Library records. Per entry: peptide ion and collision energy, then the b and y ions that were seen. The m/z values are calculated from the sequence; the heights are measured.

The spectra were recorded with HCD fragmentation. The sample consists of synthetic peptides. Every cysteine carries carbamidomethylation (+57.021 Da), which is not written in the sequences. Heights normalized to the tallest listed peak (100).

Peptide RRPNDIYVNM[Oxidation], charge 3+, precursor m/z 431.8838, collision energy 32
166.053: 22 y1
280.096: 5 y2
313.210: 2 b2
320.170: 100 b5++
376.712: 43 b6++
458.243: 96 b7++
507.778: 28 b8++
564.799: 16 b9++
639.332: 3 b5
752.416: 4 b6
915.480: 6 b7

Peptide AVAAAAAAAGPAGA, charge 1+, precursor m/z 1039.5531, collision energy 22
313.187: 2 b4
315.166: 6 y4
372.188: 9 y5
384.224: 6 b5
443.225: 13 y6
455.261: 19 b6
514.262: 28 y7
526.298: 48 b7
585.299: 16 y8
597.336: 99 b8
656.336: 8 y9
668.373: 100 b9
725.394: 86 b10
727.373: 4 y10
798.410: 3 y11
822.447: 5 b11
869.448: 3 y12
893.484: 17 b12
950.505: 15 b13

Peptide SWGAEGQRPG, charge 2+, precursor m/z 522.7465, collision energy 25
173.092: 7 y2
274.119: 36 b2
329.193: 5 y3
331.140: 11 b3
402.177: 6 b4
457.252: 2 y4
479.230: 5 y9++
514.273: 19 y5
531.220: 3 b5
643.316: 20 y6
714.353: 11 y7
771.374: 100 y8
872.401: 5 b8

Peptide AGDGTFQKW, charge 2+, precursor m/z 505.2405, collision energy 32
129.066: 64 b2
205.097: 33 y1
244.093: 32 b3
301.114: 8 b4
304.663: 3 y4++
333.192: 100 y2
355.187: 2 y5++
402.162: 9 b5
461.251: 19 y3
469.722: 1 y8++
549.230: 9 b6
608.319: 39 y4
677.289: 6 b7
709.367: 16 y5
766.388: 39 y6
805.384: 5 b8
881.415: 29 y7
938.437: 41 y8

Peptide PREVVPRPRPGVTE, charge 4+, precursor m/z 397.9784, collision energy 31
148.060: 35 y1
192.106: 5 b3++
241.640: 9 b4++
249.108: 5 y2
254.161: 15 b2
291.174: 2 b5++
363.221: 4 b9+++
383.204: 16 b3
414.579: 36 b11+++
417.751: 10 b7++
447.602: 34 b12+++
466.277: 11 b8++
481.284: 54 b13+++
482.272: 48 b4
497.951: 26 y13+++
504.783: 100 y9++
544.328: 3 b9++
554.317: 14 y10++
581.341: 9 b5
603.851: 4 y11++
621.365: 5 b11++
668.373: 21 y12++
670.899: 4 b12++
755.405: 6 y7

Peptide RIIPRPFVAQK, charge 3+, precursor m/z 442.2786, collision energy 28
147.113: 26 y1
270.192: 1 b2
275.171: 2 y2
318.719: 17 b5++
345.203: 3 y6++
346.208: 4 y3
383.277: 8 b3
440.779: 17 b7++
445.277: 2 y4
471.780: 2 y8++
490.314: 38 b8++
525.832: 100 b9++
528.322: 2 y9++
584.864: 2 y10++
589.861: 86 b10++
689.398: 5 y6
942.552: 1 y8

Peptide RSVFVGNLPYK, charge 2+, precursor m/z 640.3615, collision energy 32
147.113: 26 y1
310.176: 21 y2
323.687: 1 b6++
343.209: 2 b3
380.709: 7 b7++
407.229: 99 y3
437.251: 10 b8++
485.777: 2 b9++
490.277: 8 b4
520.313: 9 y4
589.346: 15 b5
646.367: 12 b6
691.377: 7 y6
760.410: 75 b7
790.446: 2 y7
873.494: 100 b8
937.514: 3 y8
1123.615: 2 y10
1133.610: 16 b10

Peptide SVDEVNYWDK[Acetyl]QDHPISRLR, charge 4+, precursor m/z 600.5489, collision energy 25
187.108: 40 b2
302.135: 11 b3
371.240: 7 y6++
431.177: 10 b4
431.246: 3 y10+++
439.770: 19 y7++
469.588: 4 y11+++
497.283: 6 y8++
530.246: 4 b5
531.615: 17 y12+++
561.312: 8 y9++
585.969: 20 y13+++
623.983: 34 y14+++
644.289: 2 b6
646.365: 20 y10++
657.006: 37 y15+++
700.020: 6 y16+++
703.879: 57 y11++
738.363: 77 y17+++
771.385: 1 y18+++
796.918: 100 y12++
807.352: 3 b7
878.450: 47 y13++
935.471: 81 y14++
985.006: 27 y15++

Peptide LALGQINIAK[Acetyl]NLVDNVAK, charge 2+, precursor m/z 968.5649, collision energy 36
147.113: 18 y1
185.128: 100 b2
218.150: 47 y2
298.213: 33 b3
317.218: 13 y3
355.234: 37 b4
431.261: 58 y4
483.293: 41 b5
546.288: 74 y5
596.377: 8 b6
645.357: 38 y6
710.420: 16 b7
758.441: 29 y7
872.484: 50 y8
1042.589: 50 y9
1113.626: 91 y10
1226.710: 25 y11
1340.753: 67 y12
1453.837: 13 y13